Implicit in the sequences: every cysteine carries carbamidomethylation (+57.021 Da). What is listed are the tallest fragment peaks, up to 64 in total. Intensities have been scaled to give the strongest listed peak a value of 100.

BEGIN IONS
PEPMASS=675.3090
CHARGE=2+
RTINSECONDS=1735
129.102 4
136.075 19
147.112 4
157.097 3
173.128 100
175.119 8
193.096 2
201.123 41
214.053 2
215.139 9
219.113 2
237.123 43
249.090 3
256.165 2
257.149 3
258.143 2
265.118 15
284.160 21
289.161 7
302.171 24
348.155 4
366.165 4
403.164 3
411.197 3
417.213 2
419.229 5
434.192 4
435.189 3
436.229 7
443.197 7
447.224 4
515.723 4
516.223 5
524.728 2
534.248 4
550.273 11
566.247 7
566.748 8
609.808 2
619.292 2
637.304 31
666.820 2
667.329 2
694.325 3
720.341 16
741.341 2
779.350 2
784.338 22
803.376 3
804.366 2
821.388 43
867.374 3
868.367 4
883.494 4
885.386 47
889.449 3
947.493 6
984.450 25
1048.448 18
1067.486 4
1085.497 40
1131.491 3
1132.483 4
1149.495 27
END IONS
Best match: SITYTM[Oxidation]SNFNR
Match probability: 99%
Mods: oxidation on M6 | Formula: C57H88N16O20S | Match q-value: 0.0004 | Cleavage: one end was not made by the enzyme
Peaks accounted for:
mz,ion
175.119,y1
289.161,y2
436.229,y3
550.273,y4
637.304,y5
784.338,y6
885.386,y7
443.197,y7++
1048.448,y8
524.728,y8++
1149.495,y9
201.123,b2
302.171,b3
619.292,y5-H2O
720.341,y6-CH4SO
821.388,y7-CH4SO
867.374,y7-H2O
868.367,y7-NH3
411.197,y7-CH4SO++
434.192,y7-H2O++
984.450,y8-CH4SO
515.723,y8-H2O++
1085.497,y9-CH4SO
1131.491,y9-H2O
566.247,y9-H2O++
284.160,b3-H2O
447.224,b4-H2O
173.128,a2
215.139,IT internal
237.123,TY-CO internal
249.090,TM[Oxidation] internal
265.118,TY internal
348.155,TYT-H2O internal
366.165,TYT internal
136.075,immonium Y
516.223,y8-H2O++ isotope
566.748,y9-H2O++ isotope

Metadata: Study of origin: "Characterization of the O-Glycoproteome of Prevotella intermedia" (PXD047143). The specimen is from Prevotella intermedia ATCC 25611 = DSM 20706. The sample: strain: ATCC 25611. The digestion used trypsin. Tandem mass spectra were obtained on Orbitrap Fusion Lumos.